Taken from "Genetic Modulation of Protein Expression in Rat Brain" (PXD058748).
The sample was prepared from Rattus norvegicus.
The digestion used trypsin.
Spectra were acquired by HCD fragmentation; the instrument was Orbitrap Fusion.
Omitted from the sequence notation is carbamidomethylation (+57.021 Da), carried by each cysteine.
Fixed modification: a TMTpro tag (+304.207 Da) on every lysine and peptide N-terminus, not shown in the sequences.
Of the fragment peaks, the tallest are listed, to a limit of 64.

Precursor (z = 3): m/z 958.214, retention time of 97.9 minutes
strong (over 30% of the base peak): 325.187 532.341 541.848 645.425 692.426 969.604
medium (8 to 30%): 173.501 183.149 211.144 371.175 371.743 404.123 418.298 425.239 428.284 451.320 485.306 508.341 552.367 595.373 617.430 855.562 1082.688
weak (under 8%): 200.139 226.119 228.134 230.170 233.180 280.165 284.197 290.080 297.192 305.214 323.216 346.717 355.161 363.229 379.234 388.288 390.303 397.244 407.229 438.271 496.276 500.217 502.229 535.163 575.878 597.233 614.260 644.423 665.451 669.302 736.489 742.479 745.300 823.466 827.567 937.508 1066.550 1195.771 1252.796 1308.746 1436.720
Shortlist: {"LNLPINIIGLAPLCENMPSGK": "almost certain"}
PTMs: only the fixed ones
Elemental formula: C116[13C]14H220N28[15N]4O35S2
Theoretical neutral mass: 2871.6211 Da
Intensity explained: 71%
Bonds covered: 17 of 20
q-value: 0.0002
Order not fixed by the main ion series: L10-A11, P12-C14
Peak labels: 645.425 -> b3+; 692.426 -> y4+; 325.187 -> int(NLP); 969.604 -> b6+; 532.341 -> b2+; 855.562 -> b5+; 508.341 -> y2+; 617.430 -> a3+; 451.320 -> y1+; 183.149 -> int(LP-CO); 371.175 -> int(PLC); 404.123 -> int(CEN); 211.144 -> int(LP); 595.373 -> y3+; 418.298 -> b1+; 1082.688 -> b7+; 500.217 -> int(PLCE); 305.214 -> tag ion; 290.080 -> int(CE); 823.466 -> y5+; 614.260 -> int(PLCEN); 937.508 -> y6+; 438.271 -> int(NLPI); 745.300 -> int(PLCENM); 200.139 -> int(NL-CO); 1436.720 -> y10+; 1252.796 -> b9+; 742.479 -> b4+; 390.303 -> a1+; 346.717 -> y4++; 1195.771 -> b8+; 827.567 -> a5+; 1066.550 -> y7+; 228.134 -> int(NL); 535.163 -> int(CENM); 284.197 -> int(IIG)